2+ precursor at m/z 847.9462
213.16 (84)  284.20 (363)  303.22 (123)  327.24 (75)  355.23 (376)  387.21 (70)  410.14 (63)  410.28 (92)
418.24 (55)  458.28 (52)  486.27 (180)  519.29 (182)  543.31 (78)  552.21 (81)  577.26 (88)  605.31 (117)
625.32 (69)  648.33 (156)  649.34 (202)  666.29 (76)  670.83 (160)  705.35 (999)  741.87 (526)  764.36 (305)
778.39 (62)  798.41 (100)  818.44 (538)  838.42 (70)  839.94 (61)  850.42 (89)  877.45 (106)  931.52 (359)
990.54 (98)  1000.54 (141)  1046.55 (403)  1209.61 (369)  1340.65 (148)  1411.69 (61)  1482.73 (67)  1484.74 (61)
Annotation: 303.22 y2, 418.24 y3, 519.29 y4, 648.33 y5, 705.35 y6, 818.44 y7, 931.52 y8, 1046.55 y9, 1209.61 y10, 605.31 y10++, 1340.65 y11, 670.83 y11++, 1411.69 y12, 1482.73 y13, 741.87 y13++, 798.41 y14++, 213.16 b2, 284.20 b3, 355.23 b4, 486.27 b5, 649.34 b6, 764.36 b7, 877.45 b8, 990.54 b9, 327.24 a4, 458.28 a5, 387.21 internal-IAAM, 410.14 internal-MYD
Peptide matches:
1) VIAAMYDLIGETDRK (0.99)
Monoisotopic mass: 1693.8709 Da
Precursor mass error: +4.1 ppm
Backbone bonds with an ion: 13 of 14
Order not fixed by the main ion series: R14-K15

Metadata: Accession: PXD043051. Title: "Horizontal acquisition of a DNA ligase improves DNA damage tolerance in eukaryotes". The biological material was derived from Adineta vaga. Bdelloid rotifer Adineta vaga was exposed to X-ray radiation and its soluble proteome was compared with non-irradiated animals at several times after irradiation. The aim was to find proteins induced by ionizing radiation, such as a horizontally acquired DNA ligase. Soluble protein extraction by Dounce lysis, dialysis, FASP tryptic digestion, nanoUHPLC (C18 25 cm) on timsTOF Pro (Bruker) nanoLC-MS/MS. Recorded for this sample: material: whole animal soluble protein extract. The sample was digested using trypsin. Tandem mass spectra were obtained on timsTOF Pro.